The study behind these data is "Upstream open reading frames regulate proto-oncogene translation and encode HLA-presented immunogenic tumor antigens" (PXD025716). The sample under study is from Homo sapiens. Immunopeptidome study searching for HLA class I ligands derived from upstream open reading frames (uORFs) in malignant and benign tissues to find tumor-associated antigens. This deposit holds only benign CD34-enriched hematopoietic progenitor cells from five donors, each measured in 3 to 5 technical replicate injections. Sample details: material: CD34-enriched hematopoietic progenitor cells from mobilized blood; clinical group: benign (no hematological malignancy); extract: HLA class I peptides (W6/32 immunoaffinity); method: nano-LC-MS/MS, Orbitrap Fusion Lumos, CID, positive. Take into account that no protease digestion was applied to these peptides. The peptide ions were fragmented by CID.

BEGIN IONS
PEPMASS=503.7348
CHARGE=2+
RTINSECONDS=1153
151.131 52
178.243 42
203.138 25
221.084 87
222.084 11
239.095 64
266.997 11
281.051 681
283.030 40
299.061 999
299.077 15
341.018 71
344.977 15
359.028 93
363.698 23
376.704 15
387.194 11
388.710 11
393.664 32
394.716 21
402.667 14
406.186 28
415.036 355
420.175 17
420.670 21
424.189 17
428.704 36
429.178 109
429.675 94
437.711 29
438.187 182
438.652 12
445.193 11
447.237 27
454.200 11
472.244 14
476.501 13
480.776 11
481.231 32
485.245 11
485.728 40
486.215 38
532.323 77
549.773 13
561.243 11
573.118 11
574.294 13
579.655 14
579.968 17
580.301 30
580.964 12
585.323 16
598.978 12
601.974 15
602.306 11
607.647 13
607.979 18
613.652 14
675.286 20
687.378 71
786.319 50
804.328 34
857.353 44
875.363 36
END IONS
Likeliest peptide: ERM[+15.9949]AGNEAL [0.99]
Formula: C39H67N13O16S; Calculated monoisotopic mass: 1005.4549 Da; Intensity explained: 17%; Bond coverage: 4 of 8; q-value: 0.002; Protein: Proline and serine-rich protein 2 (PROSER2, Q86WR7); Taxon: Homo sapiens; Neutral mass: 1005.455 Da; Stretches of unproven order: E1-G5
Marked peaks:
| m/z | ion |
|---|---|
| 438.19 | b8 2+ |
| 429.18 | b8-H2O 2+ |
| 429.68 | b8-NH3 2+ |
| 786.32 | b7-H2O |
| 857.35 | b8-H2O |
| 486.22 | b4-H2O |
| 875.36 | b8 |
| 804.33 | b7 |
| 393.66 | b7-H2O 2+ |
| 203.14 | y2 |
| 675.29 | b6 |
| 402.67 | b7 2+ |
| 561.24 | b5 |